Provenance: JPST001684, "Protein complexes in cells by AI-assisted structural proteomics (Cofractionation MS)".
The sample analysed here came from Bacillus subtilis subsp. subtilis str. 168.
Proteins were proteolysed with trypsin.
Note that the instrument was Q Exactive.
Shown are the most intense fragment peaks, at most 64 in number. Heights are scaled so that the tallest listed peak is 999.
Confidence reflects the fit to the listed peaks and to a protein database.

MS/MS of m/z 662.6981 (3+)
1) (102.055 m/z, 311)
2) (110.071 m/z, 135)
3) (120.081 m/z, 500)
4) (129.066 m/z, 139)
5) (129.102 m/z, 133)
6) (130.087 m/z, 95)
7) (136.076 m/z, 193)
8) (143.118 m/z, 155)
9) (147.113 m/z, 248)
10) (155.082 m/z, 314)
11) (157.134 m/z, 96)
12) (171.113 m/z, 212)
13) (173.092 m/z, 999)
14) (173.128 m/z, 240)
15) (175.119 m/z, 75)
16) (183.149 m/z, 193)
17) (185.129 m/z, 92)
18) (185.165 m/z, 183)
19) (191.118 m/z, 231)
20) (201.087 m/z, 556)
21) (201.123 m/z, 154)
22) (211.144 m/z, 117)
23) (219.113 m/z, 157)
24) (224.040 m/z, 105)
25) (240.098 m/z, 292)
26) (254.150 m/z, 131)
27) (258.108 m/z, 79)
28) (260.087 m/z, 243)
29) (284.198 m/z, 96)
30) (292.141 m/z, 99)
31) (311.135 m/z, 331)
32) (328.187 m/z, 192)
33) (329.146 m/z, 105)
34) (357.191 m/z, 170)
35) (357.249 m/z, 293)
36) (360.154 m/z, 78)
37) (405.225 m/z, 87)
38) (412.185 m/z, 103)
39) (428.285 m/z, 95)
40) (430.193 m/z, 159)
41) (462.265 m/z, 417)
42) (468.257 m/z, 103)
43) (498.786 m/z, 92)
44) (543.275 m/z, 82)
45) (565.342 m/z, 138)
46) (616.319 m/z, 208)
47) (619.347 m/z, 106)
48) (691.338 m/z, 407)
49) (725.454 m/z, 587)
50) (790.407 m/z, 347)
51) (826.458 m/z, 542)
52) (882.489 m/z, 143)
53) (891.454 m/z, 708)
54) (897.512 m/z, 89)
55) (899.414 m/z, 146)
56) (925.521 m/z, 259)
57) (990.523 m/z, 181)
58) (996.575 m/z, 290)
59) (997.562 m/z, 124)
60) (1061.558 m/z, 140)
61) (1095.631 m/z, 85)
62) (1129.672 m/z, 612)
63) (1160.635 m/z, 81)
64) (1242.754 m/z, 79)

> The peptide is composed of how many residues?
18 residues long.

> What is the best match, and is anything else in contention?
YRPQAPIVAVTVNDSISR
ID confidence: very high

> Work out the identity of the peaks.
136.076 immonium Y; 175.119 y1; 284.198 internal IVA; 329.146 internal VND; 357.191 b6^2; 430.193 internal TVND; 462.265 y4; 498.786 b9^2; 616.319 b5; 691.338 y6; 790.407 y7; 826.458 b7; 891.454 y8; 925.521 b8; 990.523 y9; 1061.558 y10; 1095.631 b10; 1160.635 y11

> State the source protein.
Pyruvate kinase (pyk, P80885), residues 392 to 409.

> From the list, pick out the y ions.
y1, y4, y6, y7, y8, y9, y10 and y11.